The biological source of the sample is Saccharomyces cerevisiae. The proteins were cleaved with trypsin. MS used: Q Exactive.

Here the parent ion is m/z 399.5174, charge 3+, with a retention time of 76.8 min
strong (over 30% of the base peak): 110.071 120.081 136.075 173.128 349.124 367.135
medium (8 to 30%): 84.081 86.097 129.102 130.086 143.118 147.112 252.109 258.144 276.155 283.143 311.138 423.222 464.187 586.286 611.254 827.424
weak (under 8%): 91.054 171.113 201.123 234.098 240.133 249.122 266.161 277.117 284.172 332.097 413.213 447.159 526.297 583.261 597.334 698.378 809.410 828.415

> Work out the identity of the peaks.
- y1, 147.112
- y2, 276.155
- y3, 423.222
- y4, 586.286
- b2, 252.109
- b3, 367.135
- b4, 464.187
- b5, 611.254
- y1-H2O, 129.102
- y1-NH3, 130.086
- y2-H2O, 258.144
- b2-H2O, 234.098
- b3-H2O, 349.124
- b4-NH3, 447.159
- a5, 583.261
- int FE-CO, 249.122
- int FE, 277.117
- int FY-CO, 283.143
- int FY, 311.138
- K-NH3 immonium, 84.081
- H immonium, 110.071
- F immonium, 120.081
- Y immonium, 136.075

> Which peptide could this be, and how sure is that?
HNDPFYFEK
Estimated probability: 99%
Also possible: nothing close